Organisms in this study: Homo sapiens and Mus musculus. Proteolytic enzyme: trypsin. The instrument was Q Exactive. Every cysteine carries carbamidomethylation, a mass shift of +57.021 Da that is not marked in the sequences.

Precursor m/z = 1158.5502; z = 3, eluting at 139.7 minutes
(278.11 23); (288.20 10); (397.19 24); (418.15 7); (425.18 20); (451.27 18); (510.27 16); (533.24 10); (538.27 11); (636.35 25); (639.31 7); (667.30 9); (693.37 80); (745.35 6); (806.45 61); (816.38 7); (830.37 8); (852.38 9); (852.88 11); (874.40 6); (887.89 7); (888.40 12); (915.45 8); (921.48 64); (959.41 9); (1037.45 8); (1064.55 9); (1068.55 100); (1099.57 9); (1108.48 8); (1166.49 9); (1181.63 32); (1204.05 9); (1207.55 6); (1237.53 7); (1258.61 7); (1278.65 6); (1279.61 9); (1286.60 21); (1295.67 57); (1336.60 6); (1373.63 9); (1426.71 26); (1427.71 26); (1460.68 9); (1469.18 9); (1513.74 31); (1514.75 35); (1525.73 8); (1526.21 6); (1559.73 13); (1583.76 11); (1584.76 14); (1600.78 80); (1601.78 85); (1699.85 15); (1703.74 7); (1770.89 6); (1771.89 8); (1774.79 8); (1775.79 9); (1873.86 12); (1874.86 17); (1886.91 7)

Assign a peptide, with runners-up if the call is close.
GYGFIEYEKAQSSQDAVSSMNLFDLGGQYLR
Confidence in the match: 0.99

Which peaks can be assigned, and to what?
y2 +LR: 288.20
y3 +Y: 451.27
y5 +GQ: 636.35
y6 +G: 693.37
y7 +L: 806.45
y8 +D: 921.48
y9 +F: 1068.55
y10 +L: 1181.63
y11 +N: 1295.67
y12 +M: 1426.71
y13 +S: 1513.74
y14 +S: 1600.78
y15 +V: 1699.85
y16 +A: 1770.89
b3 +GYG: 278.11
b4 +F: 425.18
b5 +I: 538.27
b6 +E: 667.30
b7 +Y: 830.37
b8 +E: 959.41
b11 +KAQ: 1286.60
b12 +S: 1373.63
b13 +S: 1460.68
b15 +QD: 1703.74
b15^2: 852.38
b16 +A: 1774.79
b16^2: 887.89
b17 +V: 1873.86
y11-17: 1278.65
y14-17: 1583.76
a4: 397.19
a5: 510.27
a6: 639.31
a11: 1258.61
internal SSQD: 418.15
b15^2+i: 852.88
b16^2+i: 888.40
y12+i: 1427.71
y13+i: 1514.75
y14-17+i: 1584.76
y14+i: 1601.78
y16+i: 1771.89
b16+i: 1775.79
b17+i: 1874.86